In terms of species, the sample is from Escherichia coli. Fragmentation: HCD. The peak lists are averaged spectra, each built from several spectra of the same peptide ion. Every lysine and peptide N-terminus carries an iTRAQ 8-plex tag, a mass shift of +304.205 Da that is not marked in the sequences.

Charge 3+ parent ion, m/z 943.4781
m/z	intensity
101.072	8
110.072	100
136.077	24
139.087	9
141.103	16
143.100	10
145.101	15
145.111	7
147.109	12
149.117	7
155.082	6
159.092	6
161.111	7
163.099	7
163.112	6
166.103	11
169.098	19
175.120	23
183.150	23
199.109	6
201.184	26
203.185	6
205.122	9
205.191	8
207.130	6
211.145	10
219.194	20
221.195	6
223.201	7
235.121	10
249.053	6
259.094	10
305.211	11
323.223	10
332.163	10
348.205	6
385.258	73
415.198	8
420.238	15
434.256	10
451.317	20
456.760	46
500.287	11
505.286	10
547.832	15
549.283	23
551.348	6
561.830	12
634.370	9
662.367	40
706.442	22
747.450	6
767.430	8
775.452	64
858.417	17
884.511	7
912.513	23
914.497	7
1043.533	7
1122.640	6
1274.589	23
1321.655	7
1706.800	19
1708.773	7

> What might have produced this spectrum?
DEIIHPLPAYTPGFDGWDDPLR - high

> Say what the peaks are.
110.072 immonium H
136.077 immonium Y
141.103 int PA-28
155.082 int PG
159.092 immonium W
169.098 int PA
175.120 y1
183.150 int PL-28
199.109 int TP
211.145 int PL
235.121 int HP
305.211 whole tag
332.163 int PAY
348.205 int IHP
385.258 y3
420.238 b1
456.760 b5^2
500.287 y4
505.286 b6^2
549.283 b2
561.830 b7^2
634.370 a3
662.367 b3
747.450 a4
775.452 b4
858.417 y7
884.511 a5
912.513 b5
1122.640 b7
1274.589 y11
1706.800 y15

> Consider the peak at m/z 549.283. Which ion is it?
That's b2 at m/z 549.283, in other words the first 2 residues (DE), charge 1+.

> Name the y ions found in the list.
y1, y3, y4, y7, y11 and y15.

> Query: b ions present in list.
b1, b2, b3, b4, b5, b6 and b7.